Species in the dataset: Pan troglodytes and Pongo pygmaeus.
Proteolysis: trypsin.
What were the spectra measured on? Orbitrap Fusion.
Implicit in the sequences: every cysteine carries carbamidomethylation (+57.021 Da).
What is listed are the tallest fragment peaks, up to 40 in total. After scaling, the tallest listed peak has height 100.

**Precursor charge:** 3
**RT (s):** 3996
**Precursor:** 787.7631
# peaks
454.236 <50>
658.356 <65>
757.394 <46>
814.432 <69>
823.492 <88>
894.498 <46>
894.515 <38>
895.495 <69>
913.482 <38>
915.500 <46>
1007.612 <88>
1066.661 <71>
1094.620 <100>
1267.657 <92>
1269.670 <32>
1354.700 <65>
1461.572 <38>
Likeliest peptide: ASRPGGLLAAISPQEVGVLTGPDR, 90%
Molecular formula: C102H173N31O33
Calculated mass: 2360.2812 Da
Explained intensity: 65%
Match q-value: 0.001
Protein: Profilin (PFN3, A0A2I3RE90)
Location: 33-56
Cleavage: one end was not made by the enzyme
Peak assignments: 1094.620 (b12); 1267.657 (y12); 823.492 (b9); 1007.612 (b11); 814.432 (y8); 895.495 (y9-H2O); 1354.700 (y13); 658.356 (y6); 894.515 (b10)